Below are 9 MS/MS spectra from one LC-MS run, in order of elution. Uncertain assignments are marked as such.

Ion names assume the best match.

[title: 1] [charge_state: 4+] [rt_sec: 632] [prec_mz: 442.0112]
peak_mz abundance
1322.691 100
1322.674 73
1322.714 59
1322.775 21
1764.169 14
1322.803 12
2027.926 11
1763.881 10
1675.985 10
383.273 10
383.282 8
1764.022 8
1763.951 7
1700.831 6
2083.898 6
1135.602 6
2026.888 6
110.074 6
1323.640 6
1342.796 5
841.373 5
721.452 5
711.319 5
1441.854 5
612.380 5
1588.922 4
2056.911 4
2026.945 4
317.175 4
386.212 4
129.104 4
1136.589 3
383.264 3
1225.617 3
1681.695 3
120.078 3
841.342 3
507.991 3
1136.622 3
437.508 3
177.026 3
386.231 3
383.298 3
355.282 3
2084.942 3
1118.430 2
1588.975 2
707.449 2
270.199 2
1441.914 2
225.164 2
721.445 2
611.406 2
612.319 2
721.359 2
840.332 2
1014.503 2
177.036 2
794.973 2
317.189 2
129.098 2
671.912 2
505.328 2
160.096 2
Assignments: -
Suggested sequence: no confident match

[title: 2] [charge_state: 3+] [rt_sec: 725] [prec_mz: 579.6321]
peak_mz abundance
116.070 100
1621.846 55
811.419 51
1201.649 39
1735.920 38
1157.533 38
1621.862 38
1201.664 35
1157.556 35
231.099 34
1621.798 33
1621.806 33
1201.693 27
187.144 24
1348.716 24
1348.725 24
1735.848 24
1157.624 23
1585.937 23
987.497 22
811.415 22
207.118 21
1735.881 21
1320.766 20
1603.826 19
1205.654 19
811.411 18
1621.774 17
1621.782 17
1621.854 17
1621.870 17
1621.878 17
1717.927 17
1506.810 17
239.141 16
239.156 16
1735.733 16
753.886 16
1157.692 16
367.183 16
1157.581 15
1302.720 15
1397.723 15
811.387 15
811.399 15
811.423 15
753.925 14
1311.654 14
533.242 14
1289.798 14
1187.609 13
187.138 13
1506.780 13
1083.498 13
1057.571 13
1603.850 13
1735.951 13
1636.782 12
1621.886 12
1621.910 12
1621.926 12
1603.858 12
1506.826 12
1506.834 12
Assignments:
116.070: y1
1201.649: b11
231.099: y2
1621.806: b15
187.144: a2
1348.725: b12
1603.826: b15-H2O
811.411: b15(2+)
753.886: b14(2+)
1506.780: b14
Suggested sequence: TIKNVRTATESFASDP
ID confidence: 90%
Calculated mass: 1735.8741 Da
From protein: Pyruvate kinase PKM (PKM, P14618)

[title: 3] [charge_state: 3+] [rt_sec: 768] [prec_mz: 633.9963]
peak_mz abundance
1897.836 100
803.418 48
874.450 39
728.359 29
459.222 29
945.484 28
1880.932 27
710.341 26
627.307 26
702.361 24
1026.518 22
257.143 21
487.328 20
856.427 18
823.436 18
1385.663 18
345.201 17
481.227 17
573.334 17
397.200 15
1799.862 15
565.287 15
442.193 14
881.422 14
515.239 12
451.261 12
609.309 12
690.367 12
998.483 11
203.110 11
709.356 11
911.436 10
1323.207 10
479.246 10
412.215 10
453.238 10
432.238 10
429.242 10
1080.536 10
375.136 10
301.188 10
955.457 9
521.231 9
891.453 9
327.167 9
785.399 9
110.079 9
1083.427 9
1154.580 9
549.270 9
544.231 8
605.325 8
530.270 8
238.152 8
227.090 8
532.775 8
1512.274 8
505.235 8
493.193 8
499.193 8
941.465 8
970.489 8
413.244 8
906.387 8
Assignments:
803.418: y7
874.450: y8
728.359: b7
459.222: b4
945.484: y9
710.341: b7-H2O
627.307: b6
702.361: y6
1026.518: b10
856.427: y8-H2O
823.436: b8-H2O
573.334: y5
442.193: b4-NH3
609.309: b6-H2O
412.215: b8-H2O(2+)
1080.536: b11-NH3
327.167: b3-H2O
785.399: y7-H2O
530.270: y10(2+)
Suggested sequence: KESNPATINAATELDTPK
ID confidence: 99%
Calculated mass: 1898.9585 Da
From protein: Tenascin (TNC, P24821)

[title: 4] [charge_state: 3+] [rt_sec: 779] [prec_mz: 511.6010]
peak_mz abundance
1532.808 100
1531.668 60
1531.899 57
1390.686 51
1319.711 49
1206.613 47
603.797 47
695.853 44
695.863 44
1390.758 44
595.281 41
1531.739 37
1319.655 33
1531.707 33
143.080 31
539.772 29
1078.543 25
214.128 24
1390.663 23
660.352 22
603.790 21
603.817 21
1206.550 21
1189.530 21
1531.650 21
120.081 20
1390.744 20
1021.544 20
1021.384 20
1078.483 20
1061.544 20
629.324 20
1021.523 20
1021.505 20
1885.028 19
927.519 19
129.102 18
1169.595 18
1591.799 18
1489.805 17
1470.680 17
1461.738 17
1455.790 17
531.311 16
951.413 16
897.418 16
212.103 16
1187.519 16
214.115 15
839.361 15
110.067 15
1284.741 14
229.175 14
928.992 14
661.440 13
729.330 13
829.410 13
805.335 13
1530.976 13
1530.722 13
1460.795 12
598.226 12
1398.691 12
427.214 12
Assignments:
1390.686: y12
1206.613: y10
603.797: y10(2+)
695.863: y12(2+)
595.281: y10-NH3(2+)
1319.655: y11
143.080: b2
539.772: y9(2+)
1078.543: y9
660.352: y11(2+)
1461.738: y13
214.115: b3
829.410: y7-NH3
Suggested sequence: AAAIQTMSLDAERR
ID confidence: 80%
Competing matches: another sequence or form, 20%

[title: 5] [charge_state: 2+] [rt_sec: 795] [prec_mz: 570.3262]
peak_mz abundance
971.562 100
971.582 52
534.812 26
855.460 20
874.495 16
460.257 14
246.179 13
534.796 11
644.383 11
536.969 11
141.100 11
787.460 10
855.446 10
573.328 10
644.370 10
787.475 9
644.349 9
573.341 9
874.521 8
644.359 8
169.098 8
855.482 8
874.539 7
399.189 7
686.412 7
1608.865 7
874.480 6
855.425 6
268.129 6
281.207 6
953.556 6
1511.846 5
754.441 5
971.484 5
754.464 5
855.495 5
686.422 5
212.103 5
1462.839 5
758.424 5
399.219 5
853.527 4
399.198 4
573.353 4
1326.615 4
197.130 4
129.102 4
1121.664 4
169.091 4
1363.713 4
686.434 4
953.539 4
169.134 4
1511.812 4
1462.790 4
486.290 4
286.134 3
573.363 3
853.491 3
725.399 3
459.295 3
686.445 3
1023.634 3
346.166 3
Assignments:
971.562: y10
460.257: b5
644.349: b7
169.098: b2
953.556: y10-H2O
197.130: y2-H2O
Suggested sequence: APPPPSPALPVP
ID confidence: 55%
Competing matches: another sequence or form, 45%

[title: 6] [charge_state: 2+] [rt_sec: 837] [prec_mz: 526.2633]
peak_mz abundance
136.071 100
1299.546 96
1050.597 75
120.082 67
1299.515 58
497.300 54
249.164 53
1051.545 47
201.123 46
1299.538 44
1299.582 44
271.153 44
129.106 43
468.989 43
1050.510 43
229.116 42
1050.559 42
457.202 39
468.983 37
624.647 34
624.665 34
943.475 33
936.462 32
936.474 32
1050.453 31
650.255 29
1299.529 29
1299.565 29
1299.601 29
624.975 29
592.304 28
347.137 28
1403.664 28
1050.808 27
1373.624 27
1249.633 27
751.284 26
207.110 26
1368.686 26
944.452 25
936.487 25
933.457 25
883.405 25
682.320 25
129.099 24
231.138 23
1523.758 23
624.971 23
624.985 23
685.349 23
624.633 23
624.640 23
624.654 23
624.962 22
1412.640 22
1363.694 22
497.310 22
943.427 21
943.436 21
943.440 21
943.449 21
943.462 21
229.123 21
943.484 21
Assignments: -
Suggested sequence: unassigned

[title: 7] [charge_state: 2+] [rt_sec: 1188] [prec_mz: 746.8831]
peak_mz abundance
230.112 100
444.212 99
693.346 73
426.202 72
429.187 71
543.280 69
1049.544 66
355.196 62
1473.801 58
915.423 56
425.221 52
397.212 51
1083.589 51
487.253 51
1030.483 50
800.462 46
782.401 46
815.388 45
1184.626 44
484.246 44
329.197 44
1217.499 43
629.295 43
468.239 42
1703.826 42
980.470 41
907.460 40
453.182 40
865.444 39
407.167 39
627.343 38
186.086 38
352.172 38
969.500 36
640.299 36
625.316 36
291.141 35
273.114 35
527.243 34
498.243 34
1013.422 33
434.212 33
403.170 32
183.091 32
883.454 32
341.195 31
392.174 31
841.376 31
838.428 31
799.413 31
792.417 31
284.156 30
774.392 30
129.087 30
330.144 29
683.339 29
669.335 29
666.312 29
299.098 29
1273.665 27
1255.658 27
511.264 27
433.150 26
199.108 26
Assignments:
444.212: b4
693.346: y8
426.202: b4-H2O
543.280: b5
1049.544: y12
1083.589: b11-H2O
487.253: y6-H2O
782.401: b8-H2O
1184.626: b12-H2O
273.114: y4-H2O
883.454: b9-H2O
392.174: y5
792.417: y9
774.392: y9-H2O
683.339: b7-H2O
1273.665: b13
1255.658: b13-H2O
Suggested sequence: VDTQVGTVTSLTAGGS
ID confidence: 90%
Calculated mass: 1491.7417 Da
From protein: Acylamino-acid-releasing enzyme (APEH, P13798)

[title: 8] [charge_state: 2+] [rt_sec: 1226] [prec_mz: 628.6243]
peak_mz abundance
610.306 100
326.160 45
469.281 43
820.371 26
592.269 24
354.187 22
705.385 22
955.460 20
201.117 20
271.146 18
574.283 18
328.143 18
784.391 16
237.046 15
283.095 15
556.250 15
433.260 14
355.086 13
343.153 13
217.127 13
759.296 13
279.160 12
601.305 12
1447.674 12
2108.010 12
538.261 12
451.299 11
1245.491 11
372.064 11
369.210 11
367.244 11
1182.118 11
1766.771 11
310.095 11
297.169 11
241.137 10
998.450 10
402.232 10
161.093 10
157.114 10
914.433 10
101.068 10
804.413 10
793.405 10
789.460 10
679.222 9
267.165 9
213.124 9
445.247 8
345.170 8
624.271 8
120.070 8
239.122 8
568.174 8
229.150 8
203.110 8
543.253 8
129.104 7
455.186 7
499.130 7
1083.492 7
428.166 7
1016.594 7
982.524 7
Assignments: -
Suggested sequence: unidentified

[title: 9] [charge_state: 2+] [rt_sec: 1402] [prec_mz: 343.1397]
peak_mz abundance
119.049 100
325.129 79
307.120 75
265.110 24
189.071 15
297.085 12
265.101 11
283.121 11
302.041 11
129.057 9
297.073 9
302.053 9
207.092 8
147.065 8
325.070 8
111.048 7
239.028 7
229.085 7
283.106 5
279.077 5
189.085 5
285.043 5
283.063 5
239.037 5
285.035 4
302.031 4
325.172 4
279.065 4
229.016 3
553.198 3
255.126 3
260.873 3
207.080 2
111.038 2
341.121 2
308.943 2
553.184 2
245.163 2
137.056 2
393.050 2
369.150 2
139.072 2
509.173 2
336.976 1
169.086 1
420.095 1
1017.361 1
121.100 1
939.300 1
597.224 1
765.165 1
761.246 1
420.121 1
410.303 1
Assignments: -
Suggested sequence: no peptide assigned

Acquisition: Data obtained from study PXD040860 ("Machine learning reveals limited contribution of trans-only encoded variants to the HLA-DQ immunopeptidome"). Sampled organism(s): Homo sapiens. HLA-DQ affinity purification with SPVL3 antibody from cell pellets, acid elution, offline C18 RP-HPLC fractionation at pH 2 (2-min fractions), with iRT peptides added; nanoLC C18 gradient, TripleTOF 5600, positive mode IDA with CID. Which protease was used? None; the peptides were measured undigested. Data acquired on TripleTOF 5600.